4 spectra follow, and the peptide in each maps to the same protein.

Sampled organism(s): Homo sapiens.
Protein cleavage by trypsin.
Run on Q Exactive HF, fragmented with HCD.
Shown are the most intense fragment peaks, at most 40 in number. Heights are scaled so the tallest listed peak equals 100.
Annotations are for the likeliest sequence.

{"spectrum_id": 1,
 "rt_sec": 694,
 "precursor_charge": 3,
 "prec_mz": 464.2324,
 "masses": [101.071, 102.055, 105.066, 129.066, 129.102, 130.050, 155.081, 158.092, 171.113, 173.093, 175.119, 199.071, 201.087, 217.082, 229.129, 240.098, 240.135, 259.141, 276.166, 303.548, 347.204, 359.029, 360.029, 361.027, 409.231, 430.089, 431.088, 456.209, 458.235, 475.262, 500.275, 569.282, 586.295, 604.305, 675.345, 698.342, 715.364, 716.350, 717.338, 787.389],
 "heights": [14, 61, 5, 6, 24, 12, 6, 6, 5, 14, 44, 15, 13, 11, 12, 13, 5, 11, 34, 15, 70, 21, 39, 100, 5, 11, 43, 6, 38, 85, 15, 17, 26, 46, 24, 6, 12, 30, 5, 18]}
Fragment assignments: immonium Q = 101.071; immonium E = 102.055; int AT-H2O = 155.081; y1-NH3+ = 158.092; int AT = 173.093; y1+ = 175.119; int SE-H2O = 199.071; int EA = 201.087; int SE = 217.082; y4-H2O++ = 229.129; b2-H2O+ = 240.135; y2-NH3+ = 259.141; y2+ = 276.166; y3+ = 347.204; precursor-H2O+++ = 458.235; y4+ = 475.262; b4+ = 500.275; b5-H2O+ = 569.282; y5-H2O+ = 586.295; y5+ = 604.305; y6+ = 675.345; b6-H2O+ = 698.342; b6+ = 716.350; b7+ = 787.389
Candidates, best first:
* KQ(deam)ELSEAEQATR - 0.90

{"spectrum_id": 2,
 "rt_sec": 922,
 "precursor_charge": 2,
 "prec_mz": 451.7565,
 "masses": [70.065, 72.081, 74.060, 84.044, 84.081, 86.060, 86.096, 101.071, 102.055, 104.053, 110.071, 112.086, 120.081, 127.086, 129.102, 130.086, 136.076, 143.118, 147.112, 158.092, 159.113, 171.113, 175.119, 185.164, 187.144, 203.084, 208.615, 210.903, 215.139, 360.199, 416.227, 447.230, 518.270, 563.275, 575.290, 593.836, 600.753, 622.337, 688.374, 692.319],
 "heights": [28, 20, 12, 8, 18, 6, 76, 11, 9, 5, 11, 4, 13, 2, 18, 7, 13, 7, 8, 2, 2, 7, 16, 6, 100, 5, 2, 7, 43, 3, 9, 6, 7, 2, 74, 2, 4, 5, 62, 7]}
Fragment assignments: a1+ = 74.060; immonium Q-NH3 = 84.044; immonium L/I = 86.096; immonium Q = 101.071; immonium R-NH3 = 112.086; int IG-CO = 143.118; y1-NH3+ = 158.092; int IG = 171.113; y1+ = 175.119; a2+ = 187.144; b2+ = 215.139; y3+ = 360.199; y4+ = 447.230; y5+ = 518.270; y6+ = 575.290; y7+ = 688.374
Candidates, best first:
* TLIGASGQR - 0.99

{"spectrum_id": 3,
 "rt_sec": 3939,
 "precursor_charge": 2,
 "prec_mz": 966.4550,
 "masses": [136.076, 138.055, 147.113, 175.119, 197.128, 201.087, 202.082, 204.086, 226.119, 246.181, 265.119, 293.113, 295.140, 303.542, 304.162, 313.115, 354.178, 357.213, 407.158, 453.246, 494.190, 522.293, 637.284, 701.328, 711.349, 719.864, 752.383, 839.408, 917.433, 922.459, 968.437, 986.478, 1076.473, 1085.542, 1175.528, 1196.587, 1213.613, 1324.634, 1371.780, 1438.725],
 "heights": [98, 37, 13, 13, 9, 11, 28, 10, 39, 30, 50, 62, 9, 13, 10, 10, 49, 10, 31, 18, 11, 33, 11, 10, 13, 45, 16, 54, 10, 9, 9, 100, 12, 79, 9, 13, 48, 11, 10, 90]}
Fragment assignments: immonium Y = 136.076; y1+ = 147.113; int NS = 202.082; int PQ = 226.119; y2+ = 246.181; a2+ = 265.119; b2+ = 293.113; int PQQ = 354.178; y3-H2O+ = 357.213; b3+ = 407.158; int PQQV = 453.246; b4+ = 494.190; y4+ = 522.293; y12-NH3++ = 711.349; y12++ = 719.864; y6+ = 752.383; y7+ = 839.408; y8+ = 986.478; b9-NH3+ = 1076.473; y9+ = 1085.542; y10-NH3+ = 1196.587; y10+ = 1213.613; y11-NH3+ = 1324.634; y12+ = 1438.725
Candidates, best first:
* YENSPQQVFSTEFEVK - 0.99

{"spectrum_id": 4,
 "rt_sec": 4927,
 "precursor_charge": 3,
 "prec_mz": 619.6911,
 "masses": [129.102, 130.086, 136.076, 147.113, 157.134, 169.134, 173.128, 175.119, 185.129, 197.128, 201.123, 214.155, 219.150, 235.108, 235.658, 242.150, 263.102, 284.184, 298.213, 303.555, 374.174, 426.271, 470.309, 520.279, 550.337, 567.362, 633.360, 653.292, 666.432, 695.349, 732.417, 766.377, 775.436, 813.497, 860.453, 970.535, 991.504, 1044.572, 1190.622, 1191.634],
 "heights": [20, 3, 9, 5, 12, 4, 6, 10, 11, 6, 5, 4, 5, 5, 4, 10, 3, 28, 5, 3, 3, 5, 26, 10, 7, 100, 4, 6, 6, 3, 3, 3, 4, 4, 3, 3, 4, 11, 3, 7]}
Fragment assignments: a2+ = 157.134; int VP-CO = 169.134; y1+ = 175.119; b2+ = 185.129; int VP = 197.128; int LQ-CO = 214.155; int DF-CO = 235.108; y4++ = 235.658; int LQ = 242.150; int DF = 263.102; y5++ = 284.184; b3+ = 298.213; b4+ = 426.271; y4+ = 470.309; y5-NH3+ = 550.337; y5+ = 567.362; y6+ = 666.432; y7+ = 813.497; b9+ = 1044.572; y10+ = 1190.622; b10+ = 1191.634
Candidates, best first:
* ALLQLKDFDFVPPVVR - 0.99

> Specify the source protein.
Complement C3 (C3, P01024).